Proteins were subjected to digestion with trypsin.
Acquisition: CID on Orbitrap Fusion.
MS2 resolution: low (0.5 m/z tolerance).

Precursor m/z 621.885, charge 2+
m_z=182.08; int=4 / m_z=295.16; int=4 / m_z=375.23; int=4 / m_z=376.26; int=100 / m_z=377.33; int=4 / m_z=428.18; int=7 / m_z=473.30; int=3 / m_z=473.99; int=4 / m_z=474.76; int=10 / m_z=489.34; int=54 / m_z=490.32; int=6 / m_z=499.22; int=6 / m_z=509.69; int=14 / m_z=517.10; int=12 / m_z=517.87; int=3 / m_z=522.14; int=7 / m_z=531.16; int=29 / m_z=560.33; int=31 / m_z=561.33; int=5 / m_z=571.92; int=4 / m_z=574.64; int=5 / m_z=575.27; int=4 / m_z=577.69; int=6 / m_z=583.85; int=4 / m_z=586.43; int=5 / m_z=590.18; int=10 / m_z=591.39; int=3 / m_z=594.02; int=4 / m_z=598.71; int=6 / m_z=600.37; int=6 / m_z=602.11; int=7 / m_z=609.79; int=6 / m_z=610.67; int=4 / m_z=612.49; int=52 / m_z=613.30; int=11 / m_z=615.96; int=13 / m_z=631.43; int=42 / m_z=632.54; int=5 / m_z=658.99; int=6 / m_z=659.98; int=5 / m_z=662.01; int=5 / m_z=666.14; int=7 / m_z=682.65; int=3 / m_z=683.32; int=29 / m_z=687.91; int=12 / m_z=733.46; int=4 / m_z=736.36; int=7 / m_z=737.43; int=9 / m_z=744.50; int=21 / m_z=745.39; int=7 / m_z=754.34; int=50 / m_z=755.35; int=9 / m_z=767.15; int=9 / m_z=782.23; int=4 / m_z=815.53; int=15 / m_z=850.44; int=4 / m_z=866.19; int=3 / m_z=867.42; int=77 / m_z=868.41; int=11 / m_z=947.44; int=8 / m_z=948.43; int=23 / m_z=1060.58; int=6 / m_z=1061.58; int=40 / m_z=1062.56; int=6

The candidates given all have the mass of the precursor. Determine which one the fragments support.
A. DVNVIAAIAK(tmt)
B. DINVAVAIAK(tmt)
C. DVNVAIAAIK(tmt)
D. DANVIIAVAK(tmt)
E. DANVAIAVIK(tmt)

It is C, DVNVAIAAIK(tmt). Matched b and y ion counts: 8 for A, 6 for B, 12 for C, 2 for D and 6 for E.

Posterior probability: 99%
Peak assignments: 376.26 -> y1 | 377.33 -> y1+i | 428.18 -> b4 | 489.34 -> y2 | 490.32 -> y2+i | 499.22 -> b5 | 560.33 -> y3 | 561.33 -> y3+i | 631.43 -> y4 | 632.54 -> y4+i | 683.32 -> b7 | 736.36 -> b8-H2O | 737.43 -> b8-NH3 | 744.50 -> y5 | 745.39 -> y5+i | 754.34 -> b8 | 755.35 -> b8+i | 815.53 -> y6 | 850.44 -> b9-NH3 | 867.42 -> b9 | 868.41 -> b9+i